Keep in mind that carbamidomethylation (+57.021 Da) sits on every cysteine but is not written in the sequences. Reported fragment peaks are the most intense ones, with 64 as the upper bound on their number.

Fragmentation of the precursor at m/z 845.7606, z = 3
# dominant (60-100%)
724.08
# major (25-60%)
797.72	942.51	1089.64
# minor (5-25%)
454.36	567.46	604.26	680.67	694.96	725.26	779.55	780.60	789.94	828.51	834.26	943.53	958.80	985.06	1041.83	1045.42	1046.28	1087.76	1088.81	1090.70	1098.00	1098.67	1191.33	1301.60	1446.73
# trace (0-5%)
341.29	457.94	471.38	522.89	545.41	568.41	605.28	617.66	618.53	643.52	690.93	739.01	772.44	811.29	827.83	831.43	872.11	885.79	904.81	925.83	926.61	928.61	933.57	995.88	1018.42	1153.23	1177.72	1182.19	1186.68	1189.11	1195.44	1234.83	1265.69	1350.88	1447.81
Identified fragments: y2 341.29, y3 454.36, y4 567.46, y5 680.67, y7 958.80, y8 1087.76, y9 1234.83, y11 1446.73, y11^2 724.08, y12^2 797.72, b7 779.55, b8 942.51, b9 1089.64, b9^2 545.41, b10 1186.68, b11 1301.60, b15^2 928.61, b16^2 985.06, b17^2 1041.83, b18^2 1098.00, b19^2 or y19-H2O^2 1191.33, y4 iso1 568.41, b8 iso1 943.53, b9 iso1 1090.70, y11 iso1 1447.81
Peptide call: K[Label:13C(6)15N(2)]GDVEEIYFPDFEDYILLWK[Label:13C(6)15N(2)], 99%
PTMs: a heavy SILAC label on K1 and a heavy SILAC label on K20
Chemical formula: C110[13C]12H171N19[15N]4O35
Theoretical neutral mass: 2534.2592 Da
Precursor error: +0.3 ppm
Share of listed intensity explained: 71%
Backbone bonds with an ion: 11 of 19
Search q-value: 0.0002
Protein match: Uncharacterized N-acetyltransferase SAV1176 (SAV1176, Q931T2)
Location: 65-84
Organism: Staphylococcus aureus

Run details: This sample is of Staphylococcus aureus subsp. aureus str. Newman origin. Experimental condition: strain: Newman; material: cells; medium: chemically defined medium without methionine; treatment: methionine addition after methionine deprivation; dose: 10 mM methionine. The protease here was trypsin. Fragment m/z values are accurate only to about 0.5.